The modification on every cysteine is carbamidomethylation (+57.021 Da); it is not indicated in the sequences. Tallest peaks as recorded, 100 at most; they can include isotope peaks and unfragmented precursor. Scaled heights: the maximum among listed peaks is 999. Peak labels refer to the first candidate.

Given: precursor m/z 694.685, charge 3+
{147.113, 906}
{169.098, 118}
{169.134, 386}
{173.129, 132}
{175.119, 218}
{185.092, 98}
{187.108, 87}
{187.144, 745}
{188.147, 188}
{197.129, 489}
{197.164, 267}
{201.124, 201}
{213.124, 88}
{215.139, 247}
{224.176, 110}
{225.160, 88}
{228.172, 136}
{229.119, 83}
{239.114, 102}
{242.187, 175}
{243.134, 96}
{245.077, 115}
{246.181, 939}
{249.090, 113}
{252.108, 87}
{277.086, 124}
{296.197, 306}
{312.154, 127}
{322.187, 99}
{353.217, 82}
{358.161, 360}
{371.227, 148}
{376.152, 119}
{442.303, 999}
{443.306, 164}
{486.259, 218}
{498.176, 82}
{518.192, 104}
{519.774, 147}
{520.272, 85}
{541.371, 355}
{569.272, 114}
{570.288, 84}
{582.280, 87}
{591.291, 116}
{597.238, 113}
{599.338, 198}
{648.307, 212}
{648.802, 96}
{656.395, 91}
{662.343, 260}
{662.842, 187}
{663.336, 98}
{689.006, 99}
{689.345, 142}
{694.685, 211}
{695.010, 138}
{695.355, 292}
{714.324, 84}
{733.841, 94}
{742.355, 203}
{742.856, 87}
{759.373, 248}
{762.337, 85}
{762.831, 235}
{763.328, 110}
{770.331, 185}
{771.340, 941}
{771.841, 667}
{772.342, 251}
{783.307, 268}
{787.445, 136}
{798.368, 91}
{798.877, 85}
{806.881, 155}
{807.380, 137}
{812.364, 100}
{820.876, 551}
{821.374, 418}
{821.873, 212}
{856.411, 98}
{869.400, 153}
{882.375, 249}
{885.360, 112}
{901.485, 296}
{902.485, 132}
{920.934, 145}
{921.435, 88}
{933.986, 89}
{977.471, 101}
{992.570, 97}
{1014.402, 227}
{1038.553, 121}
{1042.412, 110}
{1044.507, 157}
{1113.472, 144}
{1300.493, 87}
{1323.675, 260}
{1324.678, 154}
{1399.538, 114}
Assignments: 147.11 -> y1+; 246.18 -> y2+; 173.13 -> y3++; 442.30 -> y4+; 541.37 -> y5+; 656.40 -> y6+; 787.45 -> y7+; 901.49 -> y8+; 1038.55 -> y9+; 519.77 -> y9++; 570.29 -> y10++; 1323.68 -> y12+; 662.34 -> y12++; 742.36 -> y13++; 920.93 -> y16++; 977.47 -> y17++; 242.19 -> b2+; 371.23 -> b3+; 486.26 -> b4+; 599.34 -> b5+; 759.37 -> b6+; 856.41 -> b7+; 1044.51 -> b9+; 591.29 -> b10++; 648.31 -> b11++; 771.34 -> b13++; 820.88 -> b14++; 869.40 -> b15++; 228.17 -> y2-H2O+; 733.84 -> y13-NH3++; 224.18 -> b2-H2O+; 225.16 -> b2-NH3+; 353.22 -> b3-H2O+; 582.28 -> b10-H2O++; 762.34 -> b13-H2O++; 762.83 -> b13-NH3++; 812.36 -> b14-NH3++; 689.01 -> precursor-NH3+++; 694.69 -> precursor+++; 169.13 -> VP-CO internal; 185.09 -> PS internal; 197.13 -> VP internal; 201.12 -> DI-CO internal; 215.14 -> LE-CO internal; 229.12 -> DI internal; 239.11 -> TH internal; 243.13 -> LE internal; 245.08 -> ED internal; 252.11 -> HN internal; 296.20 -> VPV internal; 312.15 -> DVP internal; 358.16 -> LED internal; 498.18 -> HNMD internal; 518.19 -> EDIC internal; 443.31 -> y4+ iso1; 520.27 -> y9++ iso1; 662.84 -> y12++ iso1; 689.35 -> precursor-NH3+++ iso1; 742.86 -> y13++ iso1; 763.33 -> b13-NH3++ iso1; 771.84 -> b13++ iso1; 772.34 -> b13++ iso2; 821.37 -> b14++ iso1; 821.87 -> b14++ iso2; 902.49 -> y8+ iso1; 921.44 -> y16++ iso1; 1324.68 -> y12+ iso1
Candidate sequences:
1. KLEDICPSTHNMDVPVVK - 0.99
Calculated mass: 2081.0285 Da; Explained intensity: 74%; Cleavages seen: 17 of 17; Measured neutral mass: 2081.033 Da; Residues the ladder does not order: none

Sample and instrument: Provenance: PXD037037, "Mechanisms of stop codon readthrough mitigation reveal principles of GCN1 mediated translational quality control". The study's record names Caenorhabditis elegans and Homo sapiens. Proteolysis was carried out with trypsin. Instrument: Q Exactive HF, HCD.